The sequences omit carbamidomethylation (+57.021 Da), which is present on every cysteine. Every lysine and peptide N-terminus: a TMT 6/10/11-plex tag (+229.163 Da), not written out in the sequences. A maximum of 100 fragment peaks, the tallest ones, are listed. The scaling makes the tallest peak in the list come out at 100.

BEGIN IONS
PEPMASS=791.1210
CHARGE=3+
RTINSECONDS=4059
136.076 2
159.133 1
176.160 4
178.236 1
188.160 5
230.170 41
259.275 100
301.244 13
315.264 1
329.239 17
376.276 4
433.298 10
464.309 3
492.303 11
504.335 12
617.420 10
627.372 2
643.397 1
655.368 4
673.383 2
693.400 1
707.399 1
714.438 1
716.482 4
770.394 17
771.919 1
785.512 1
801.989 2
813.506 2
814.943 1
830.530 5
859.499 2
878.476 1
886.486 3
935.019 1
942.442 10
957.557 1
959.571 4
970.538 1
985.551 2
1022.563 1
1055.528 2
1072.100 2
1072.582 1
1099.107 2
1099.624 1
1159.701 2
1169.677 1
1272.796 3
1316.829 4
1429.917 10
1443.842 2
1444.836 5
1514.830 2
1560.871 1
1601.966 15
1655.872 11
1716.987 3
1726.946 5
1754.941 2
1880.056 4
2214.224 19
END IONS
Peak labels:
136.08: Y immonium
230.17: cleaved tag
301.24: a1
329.24: b1
376.28: y1
433.30: y2
464.31: a2
492.30: b2
504.34: y3
617.42: y4
627.37: a3
643.40: GDIK internal
655.37: b3
714.44: IKEN internal
716.48: y5
770.39: b4
813.51: y6-NH3
830.53: y6
942.44: b6
959.57: y7
1055.53: b7
1316.83: y8
1429.92: y9
1601.97: y11
1655.87: b10
1716.99: y12
1726.95: a11
1754.94: b11
1880.06: y13
Best candidate: VYYN(deam)GDIKENVLAGK (firm, 99%)
Theoretical neutral mass: 2370.3403 Da | Precursor error: +0.3 ppm | Explained intensity: 56% | Source protein: Ketol-acid reductoisomerase (NADP(+)) (ilvC, P37253) | Neutral mass: 2370.341 Da | Stretches of unproven order: G5-D6

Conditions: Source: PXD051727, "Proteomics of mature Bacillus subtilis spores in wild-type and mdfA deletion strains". Taxonomy: Bacillus subtilis PY79. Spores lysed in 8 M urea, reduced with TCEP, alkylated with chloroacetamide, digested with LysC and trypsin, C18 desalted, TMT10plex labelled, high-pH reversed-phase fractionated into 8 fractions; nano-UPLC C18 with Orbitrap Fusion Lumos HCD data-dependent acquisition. The sample: strain: PY79; material: mature spores; extract: high pH reversed-phase peptide fraction; fraction: 5. Digest: trypsin.